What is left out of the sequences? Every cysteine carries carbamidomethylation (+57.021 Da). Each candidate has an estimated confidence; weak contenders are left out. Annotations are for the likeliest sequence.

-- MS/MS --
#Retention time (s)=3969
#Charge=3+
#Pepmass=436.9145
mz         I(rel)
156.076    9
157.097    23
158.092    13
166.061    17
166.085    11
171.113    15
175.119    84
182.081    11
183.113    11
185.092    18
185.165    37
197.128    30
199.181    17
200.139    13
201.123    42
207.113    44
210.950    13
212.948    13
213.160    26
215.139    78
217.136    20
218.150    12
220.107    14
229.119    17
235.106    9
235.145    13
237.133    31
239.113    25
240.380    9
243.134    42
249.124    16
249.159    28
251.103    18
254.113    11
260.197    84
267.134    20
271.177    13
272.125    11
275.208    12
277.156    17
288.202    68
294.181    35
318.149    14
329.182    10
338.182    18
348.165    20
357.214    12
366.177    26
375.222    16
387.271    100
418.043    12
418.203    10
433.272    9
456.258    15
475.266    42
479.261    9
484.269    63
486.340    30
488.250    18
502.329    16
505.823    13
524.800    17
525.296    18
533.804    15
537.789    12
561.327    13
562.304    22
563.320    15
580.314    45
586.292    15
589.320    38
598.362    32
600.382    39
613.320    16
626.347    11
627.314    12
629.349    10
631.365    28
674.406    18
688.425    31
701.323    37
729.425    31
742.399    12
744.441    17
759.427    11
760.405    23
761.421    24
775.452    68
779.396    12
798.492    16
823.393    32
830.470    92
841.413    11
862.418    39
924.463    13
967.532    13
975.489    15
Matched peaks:
m/z 175.119: y1
m/z 288.202: y2
m/z 387.271: y3
m/z 486.340: y4
m/z 600.382: y5
m/z 729.425: y6
m/z 830.470: y7
m/z 967.532: y8
m/z 484.269: y8++
m/z 533.804: y9++
m/z 243.134: b2
m/z 479.261: b4
m/z 580.314: b5
m/z 823.393: b7
m/z 158.092: y1-NH3
m/z 271.177: y2-NH3
m/z 475.266: y8-H2O++
m/z 524.800: y9-H2O++
m/z 525.296: y9-NH3++
m/z 589.320: y10-H2O++
m/z 562.304: b5-H2O
m/z 215.139: a2
m/z 338.182: int. VHT
m/z 348.165: int. EVH-H2O
m/z 366.177: int. EVH
Best hit: LEVHTENVVLR - 99%
Chemical formula: C57H97N17O18 | Mass error: +1.5 ppm | Bond coverage: 9 of 10 | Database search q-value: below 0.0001 | Protein: Coproporphyrinogen III oxidase (hemG, O67814) | Location: 218-228 | Species: Aquifex aeolicus | Precursor neutral mass: 1307.722 Da

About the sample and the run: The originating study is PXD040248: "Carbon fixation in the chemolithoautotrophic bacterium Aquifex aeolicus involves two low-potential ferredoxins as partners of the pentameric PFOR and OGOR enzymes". The sample originates from Aquifex aeolicus. The sample: strain: VF5; material: cells; medium: SME mineral medium with thiosulfate under H2/CO2; time: late exponential phase; extract: total protein extract (5% SDS), S-Trap digestion. Protease used: trypsin. MS/MS on Q Exactive, fragmentation by HCD.